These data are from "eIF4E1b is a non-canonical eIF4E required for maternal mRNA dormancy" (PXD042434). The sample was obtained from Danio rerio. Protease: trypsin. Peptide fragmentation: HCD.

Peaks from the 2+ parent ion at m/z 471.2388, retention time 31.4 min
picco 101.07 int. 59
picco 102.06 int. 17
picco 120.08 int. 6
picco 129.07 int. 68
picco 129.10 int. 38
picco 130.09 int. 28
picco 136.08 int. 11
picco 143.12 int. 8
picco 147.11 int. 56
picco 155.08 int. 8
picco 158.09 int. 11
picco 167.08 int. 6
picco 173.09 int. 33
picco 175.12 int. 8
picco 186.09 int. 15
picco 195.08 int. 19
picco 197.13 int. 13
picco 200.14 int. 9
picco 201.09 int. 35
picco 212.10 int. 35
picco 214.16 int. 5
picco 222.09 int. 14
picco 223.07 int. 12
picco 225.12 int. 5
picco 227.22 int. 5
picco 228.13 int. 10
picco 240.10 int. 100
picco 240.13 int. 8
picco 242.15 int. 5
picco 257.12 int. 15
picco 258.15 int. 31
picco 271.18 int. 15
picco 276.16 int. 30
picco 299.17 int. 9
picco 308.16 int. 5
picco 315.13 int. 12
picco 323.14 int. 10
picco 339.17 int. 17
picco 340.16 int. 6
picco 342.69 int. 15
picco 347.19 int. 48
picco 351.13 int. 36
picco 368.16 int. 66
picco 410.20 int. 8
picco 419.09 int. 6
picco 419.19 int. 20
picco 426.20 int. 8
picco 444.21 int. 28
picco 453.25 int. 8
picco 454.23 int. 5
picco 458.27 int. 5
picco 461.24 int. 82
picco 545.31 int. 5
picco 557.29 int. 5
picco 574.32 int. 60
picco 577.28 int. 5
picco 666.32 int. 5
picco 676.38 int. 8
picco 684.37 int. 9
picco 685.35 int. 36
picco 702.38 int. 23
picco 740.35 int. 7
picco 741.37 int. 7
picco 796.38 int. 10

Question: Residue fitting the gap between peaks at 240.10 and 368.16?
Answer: A difference of 128.06 is observed; it matches glutamine (Q), residue mass 128.06.

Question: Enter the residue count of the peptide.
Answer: The peptide is 8 residues long.

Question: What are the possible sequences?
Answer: (pyro)-QQQLNAEK (confidence 99%)

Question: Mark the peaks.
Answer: y1 = 147.11; y2 = 276.16; y3 = 347.19; y4 = 461.24; y5 = 574.32; y6 = 702.38; b2 = 240.10; b3 = 368.16; b6 = 666.32; y1-H2O = 129.10; y1-NH3 = 130.09; y2-H2O = 258.15; y4-NH3 = 444.21; y5-NH3 = 557.29; y6-H2O = 684.37; y6-NH3 = 685.35; y6-H2O^2 = 342.69; b2-H2O = 222.09; b2-NH3 = 223.07; b3-NH3 = 351.13; a2 = 212.10; a3 = 340.16; internal NA-CO = 158.09; internal AE-CO = 173.09; internal NA = 186.09; internal LN-CO = 200.14; internal AE = 201.09; internal QL-CO = 214.16; internal LN = 228.13; internal QL = 242.15; internal QQ = 257.12; internal LNA = 299.17; internal NAE = 315.13; imm(Q) = 101.07; imm(E) = 102.06